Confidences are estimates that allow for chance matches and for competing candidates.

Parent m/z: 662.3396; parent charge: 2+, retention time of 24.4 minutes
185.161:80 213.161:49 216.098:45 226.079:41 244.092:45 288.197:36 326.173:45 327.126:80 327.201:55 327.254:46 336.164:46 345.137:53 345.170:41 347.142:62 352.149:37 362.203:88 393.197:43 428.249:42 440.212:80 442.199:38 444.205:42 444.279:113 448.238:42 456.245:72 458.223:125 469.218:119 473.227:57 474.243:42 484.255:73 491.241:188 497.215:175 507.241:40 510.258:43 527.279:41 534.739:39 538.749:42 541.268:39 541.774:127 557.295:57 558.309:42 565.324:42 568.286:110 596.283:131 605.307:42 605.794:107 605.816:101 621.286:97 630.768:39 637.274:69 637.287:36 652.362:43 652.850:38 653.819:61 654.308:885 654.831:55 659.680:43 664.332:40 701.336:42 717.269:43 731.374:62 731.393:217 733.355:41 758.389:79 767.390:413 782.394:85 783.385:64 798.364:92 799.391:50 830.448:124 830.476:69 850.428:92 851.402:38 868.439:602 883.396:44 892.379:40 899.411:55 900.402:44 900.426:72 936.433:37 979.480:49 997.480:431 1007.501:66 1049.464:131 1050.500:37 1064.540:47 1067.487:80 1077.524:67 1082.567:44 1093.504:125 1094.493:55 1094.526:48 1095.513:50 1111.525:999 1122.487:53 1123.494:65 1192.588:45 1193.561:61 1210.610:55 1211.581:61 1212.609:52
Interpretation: IVNETLYENTK (99%)
Modifications: none | Elemental formula: C58H94N14O21 | Mass error: -5.4 ppm | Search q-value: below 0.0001 | From protein: Tetraspanin-8 (TSPAN8, P19075) | Protein positions: 116-126 | Protein's organism: Homo sapiens | Observed mass: 1322.665 Da | Order not shown by the fragments: N9-K11
Peak identities:
213.161 b2
216.098 int(NT)
244.092 int(NE)
327.201 b3
345.137 int(NET)
345.170 y3-NH3
362.203 y3
428.249 a4
444.205 int(VNET)
456.245 b4
458.223 int(NETL)
473.227 y4-H2O
491.241 y4
507.241 int(ETLY)
557.295 b5
605.794 y10++
637.287 y5-NH3
652.362 b6-H2O
653.819 p-NH3++
654.308 y5
767.390 y6
850.428 y7-H2O
851.402 y7-NH3
868.439 y7
979.480 y8-H2O
997.480 y8
1093.504 y9-H2O
1094.493 y9-NH3
1111.525 y9
1192.588 y10-H2O
1193.561 y10-NH3
1210.610 y10

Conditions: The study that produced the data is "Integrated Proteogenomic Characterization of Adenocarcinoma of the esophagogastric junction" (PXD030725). Sample origin: Homo sapiens. Sample conditions: material: esophagogastric junction tissue. The enzyme used for digestion was trypsin. Instrument | autoflex.